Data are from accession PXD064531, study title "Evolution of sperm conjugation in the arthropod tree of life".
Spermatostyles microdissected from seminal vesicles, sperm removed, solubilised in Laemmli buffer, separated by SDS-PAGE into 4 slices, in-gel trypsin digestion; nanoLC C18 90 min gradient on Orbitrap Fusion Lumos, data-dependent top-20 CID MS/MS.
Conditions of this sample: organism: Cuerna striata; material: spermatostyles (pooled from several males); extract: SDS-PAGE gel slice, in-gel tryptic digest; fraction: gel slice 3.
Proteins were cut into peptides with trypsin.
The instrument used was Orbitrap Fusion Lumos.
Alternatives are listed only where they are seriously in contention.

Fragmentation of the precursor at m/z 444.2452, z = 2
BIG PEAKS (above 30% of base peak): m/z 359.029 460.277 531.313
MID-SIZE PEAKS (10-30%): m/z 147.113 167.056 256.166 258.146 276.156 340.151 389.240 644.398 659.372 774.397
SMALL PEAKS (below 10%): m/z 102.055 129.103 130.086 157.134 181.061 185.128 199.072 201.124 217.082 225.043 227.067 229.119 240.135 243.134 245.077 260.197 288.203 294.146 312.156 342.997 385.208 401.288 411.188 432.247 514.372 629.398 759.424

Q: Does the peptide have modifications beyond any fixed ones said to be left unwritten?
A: The answer is no.

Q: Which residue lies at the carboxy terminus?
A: Lysine, i.e. K.

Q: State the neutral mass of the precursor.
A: 886.476 Da, found by subtracting 1.00728 from the m/z and multiplying the difference by 2.

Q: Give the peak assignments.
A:
y1+ +K 147.113
y2+ +I 260.197
y4+ +GD 432.247
y7+ +GGL 659.372
y8+ +D 774.397
b2+ +ID 229.119
y1-H2O+ 129.103
y1-NH3+ 130.086
a2+ 201.124
a3+ 258.146

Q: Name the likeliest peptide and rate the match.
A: IDGGLGDIK
Reliability: 0.99
Other possibilities: nothing close
Apparently also in the isolation window: EDLAALEK (2+), giving b2+ 245.077, y2+ 276.156, y3+ 389.240, y4+ 460.277, y5+ 531.313, y6+ 644.398, y7+ 759.424